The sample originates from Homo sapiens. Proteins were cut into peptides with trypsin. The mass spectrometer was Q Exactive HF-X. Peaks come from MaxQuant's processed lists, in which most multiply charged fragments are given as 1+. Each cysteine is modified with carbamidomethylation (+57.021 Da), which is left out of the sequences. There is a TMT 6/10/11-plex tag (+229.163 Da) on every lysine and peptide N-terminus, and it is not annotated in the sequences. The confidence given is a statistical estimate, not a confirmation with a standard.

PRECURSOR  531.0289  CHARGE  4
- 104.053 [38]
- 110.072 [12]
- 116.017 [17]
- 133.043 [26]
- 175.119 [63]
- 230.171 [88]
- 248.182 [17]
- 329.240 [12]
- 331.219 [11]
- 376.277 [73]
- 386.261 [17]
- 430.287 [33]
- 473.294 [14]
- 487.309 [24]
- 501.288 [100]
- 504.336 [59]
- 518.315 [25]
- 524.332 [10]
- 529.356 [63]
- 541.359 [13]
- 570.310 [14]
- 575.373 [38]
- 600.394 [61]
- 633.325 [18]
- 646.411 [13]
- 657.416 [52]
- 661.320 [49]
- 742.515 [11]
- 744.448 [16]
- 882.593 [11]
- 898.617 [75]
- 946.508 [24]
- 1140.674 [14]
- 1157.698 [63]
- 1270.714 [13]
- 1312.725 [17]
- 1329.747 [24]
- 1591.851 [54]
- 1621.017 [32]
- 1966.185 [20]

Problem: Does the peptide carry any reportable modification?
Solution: No, none to report.

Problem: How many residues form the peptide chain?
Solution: It contains 15 residues.

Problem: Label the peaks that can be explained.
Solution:
501.29  b3
230.17  cleaved tag
898.62  y5
175.12  y1
1157.70  y8
661.32  b4
104.05  Imm-M
133.04  Imm-C(cam)
1329.75  y10
633.33  a4
1312.73  y10-NH3
386.26  b2
473.29  a3
1140.67  y8-NH3
541.36  y4
329.24  b1
331.22  y2
524.33  y4-NH3

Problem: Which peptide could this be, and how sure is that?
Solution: {"VGDCMGDSGDKPLRR": "99%"}

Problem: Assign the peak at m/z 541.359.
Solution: Assignment for m/z 541.359: y4, i.e. the last 4 residues (PLRR), charge 1+.

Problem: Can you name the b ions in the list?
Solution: b1, b2, b3 and b4.

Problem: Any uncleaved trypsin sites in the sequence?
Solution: Count: 1. Location: after R14.